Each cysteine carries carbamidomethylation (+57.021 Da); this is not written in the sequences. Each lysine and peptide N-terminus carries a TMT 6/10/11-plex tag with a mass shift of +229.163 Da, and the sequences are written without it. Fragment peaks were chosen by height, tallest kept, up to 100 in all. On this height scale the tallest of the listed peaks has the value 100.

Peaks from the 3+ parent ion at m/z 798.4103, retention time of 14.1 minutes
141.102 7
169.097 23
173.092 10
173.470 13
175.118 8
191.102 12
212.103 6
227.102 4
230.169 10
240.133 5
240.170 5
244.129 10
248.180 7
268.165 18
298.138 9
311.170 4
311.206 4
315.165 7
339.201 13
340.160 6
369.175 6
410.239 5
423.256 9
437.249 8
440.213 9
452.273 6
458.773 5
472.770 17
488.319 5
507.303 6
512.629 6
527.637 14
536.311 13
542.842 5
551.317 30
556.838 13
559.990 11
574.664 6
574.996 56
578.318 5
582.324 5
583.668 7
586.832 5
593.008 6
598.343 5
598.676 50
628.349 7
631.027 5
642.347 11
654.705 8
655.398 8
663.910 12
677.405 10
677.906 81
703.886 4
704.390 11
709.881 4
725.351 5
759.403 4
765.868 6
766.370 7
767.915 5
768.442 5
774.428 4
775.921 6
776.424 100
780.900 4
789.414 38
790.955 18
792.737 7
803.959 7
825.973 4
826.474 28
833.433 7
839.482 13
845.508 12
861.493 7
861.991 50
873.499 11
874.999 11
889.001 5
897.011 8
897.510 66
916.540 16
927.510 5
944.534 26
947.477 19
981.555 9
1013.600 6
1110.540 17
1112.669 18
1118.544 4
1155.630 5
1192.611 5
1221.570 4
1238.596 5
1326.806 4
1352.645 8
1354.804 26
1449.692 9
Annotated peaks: {"175.118": "y1", "230.169": "whole tag", "437.249": "b6++", "472.770": "b7++", "488.319": "y4", "578.318": "b9++", "642.347": "b10++", "704.390": "y6", "725.351": "y12++", "774.428": "b5", "780.900": "b12++", "792.737": "precursor-NH3+++", "833.433": "y7", "845.508": "a6", "873.499": "b6", "916.540": "a7", "927.510": "b7-NH3", "944.534": "b7", "947.477": "y8", "1110.540": "y9", "1155.630": "b9", "1221.570": "y10-NH3", "1238.596": "y10", "1352.645": "y11", "1449.692": "y12"}
Shortlist:
* RETTGVAPNQYNESETLVR (very strong, 99%)
Modifications: only the fixed ones; Elemental formula: C98[13C]4H166N29[15N]O36; Precursor mass error: -4.0 ppm; From protein: Vacuolar protein sorting-associated protein 26-like protein (CTHT_0009750, G0S0E6); Position in protein: 210-228; Taxon: Chaetomium thermophilum; Order taken from the database: R1-G5, S14-E15, T16-V18

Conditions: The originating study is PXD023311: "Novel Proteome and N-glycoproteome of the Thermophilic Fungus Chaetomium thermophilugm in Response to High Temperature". The sample is from Thermochaetoides thermophila. Sample conditions: strain: CGMCC 3.17990; material: mycelium; medium: CCM medium; time: 3 days growth; temperature: 30, 50 and 55 °C mixed in one TMT set; fraction: 8. Cleaved with trypsin. MS2 spectra: HCD, acquired on Q Exactive Plus.